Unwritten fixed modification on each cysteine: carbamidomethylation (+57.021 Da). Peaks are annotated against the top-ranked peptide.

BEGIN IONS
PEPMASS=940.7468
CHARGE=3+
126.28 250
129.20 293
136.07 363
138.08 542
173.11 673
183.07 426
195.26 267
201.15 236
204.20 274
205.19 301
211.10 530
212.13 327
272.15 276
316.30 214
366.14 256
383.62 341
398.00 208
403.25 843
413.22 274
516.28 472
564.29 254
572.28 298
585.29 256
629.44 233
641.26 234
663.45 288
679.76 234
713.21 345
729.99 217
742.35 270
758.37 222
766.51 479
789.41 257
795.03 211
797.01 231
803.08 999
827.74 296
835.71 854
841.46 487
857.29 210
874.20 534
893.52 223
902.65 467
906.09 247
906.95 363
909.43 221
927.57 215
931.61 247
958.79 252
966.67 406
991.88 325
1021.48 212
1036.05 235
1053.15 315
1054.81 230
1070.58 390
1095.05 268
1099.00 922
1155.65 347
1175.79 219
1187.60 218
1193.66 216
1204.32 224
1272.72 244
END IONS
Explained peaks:
173.11 → a2
183.07 → b2-18
201.15 → b2
272.15 → y3-17
316.30 → b3
403.25 → y5
413.22 → b4
516.28 → y6
629.44 → y7
663.45 → y13^2
742.35 → y15^2
766.51 → y8
835.71 → y24^3
874.20 → y25^3
906.95 → y18^2
966.67 → y10
1036.05 → y20^2
1070.58 → y21-98^2
1099.00 → y22-98^2
1155.65 → y23-98^2
1204.32 → y24-98^2 or y23^2
Call: SLDPLGS[+79.9663]EEEAEASEDDSLHLLGGGGR
Certainty: 0.95
Explained intensity: 41%

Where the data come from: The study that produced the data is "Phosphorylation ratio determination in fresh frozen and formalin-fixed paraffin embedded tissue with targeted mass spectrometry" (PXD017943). Sample species: Homo sapiens. MS used: Orbitrap Fusion Lumos. Expect fragment mass errors of up to 0.5 m/z.